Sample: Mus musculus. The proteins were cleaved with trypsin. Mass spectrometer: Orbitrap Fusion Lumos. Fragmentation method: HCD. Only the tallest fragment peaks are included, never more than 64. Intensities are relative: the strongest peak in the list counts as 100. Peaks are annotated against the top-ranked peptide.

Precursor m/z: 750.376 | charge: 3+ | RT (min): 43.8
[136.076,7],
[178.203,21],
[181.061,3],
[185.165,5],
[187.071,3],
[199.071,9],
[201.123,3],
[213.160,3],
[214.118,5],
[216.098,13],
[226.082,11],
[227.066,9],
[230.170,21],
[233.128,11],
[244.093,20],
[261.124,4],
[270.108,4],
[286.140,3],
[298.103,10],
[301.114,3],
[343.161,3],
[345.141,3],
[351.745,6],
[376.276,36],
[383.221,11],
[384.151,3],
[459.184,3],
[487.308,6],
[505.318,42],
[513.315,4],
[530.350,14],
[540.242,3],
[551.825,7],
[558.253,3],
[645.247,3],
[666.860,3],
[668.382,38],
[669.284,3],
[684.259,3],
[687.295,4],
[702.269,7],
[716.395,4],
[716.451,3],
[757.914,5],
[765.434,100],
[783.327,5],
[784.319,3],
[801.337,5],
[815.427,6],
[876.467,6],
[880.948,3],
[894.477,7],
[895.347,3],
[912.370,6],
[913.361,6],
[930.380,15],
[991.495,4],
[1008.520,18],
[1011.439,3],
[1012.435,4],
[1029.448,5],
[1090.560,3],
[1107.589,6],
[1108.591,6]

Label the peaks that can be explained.
376.276: y1 +K(tmt), 505.318: y2 +E, 668.382: y3 +Y, 765.434: y4 +P, 383.221: y4++, 894.477: y5 +E, 1008.520: y6 +N, 1107.589: y7 +V, 244.093: b2 +NE, 345.141: b3 +T, 459.184: b5 +GG, 645.247: b7 +GE, 702.269: b8 +G, 801.337: b9 +V, 930.380: b10 +E, 1029.448: b11 +V, 487.308: y2-H2O, 876.467: y5-H2O, 991.495: y6-NH3, 1090.560: y7-NH3, 226.082: b2-H2O, 227.066: b2-NH3, 384.151: b4-H2O, 684.259: b8-H2O, 783.327: b9-H2O, 912.370: b10-H2O, 913.361: b10-NH3, 1011.439: b11-H2O, 216.098: a2, 185.165: internal VL-CO, 187.071: internal GE, 213.160: internal VL, 214.118: internal VN, 233.128: internal PY-CO, 261.124: internal PY, 286.140: internal EGV, 301.114: internal GGGE, 343.161: internal VNE, 136.076: immonium Y, 230.170: cleaved tag, 1012.435: b11-H2O M+1, 1108.591: y7 M+1

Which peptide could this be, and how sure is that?
  NETGGGEGVEVLVNEPYEK(tmt) (near certain)

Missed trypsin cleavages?
No missed cleavages.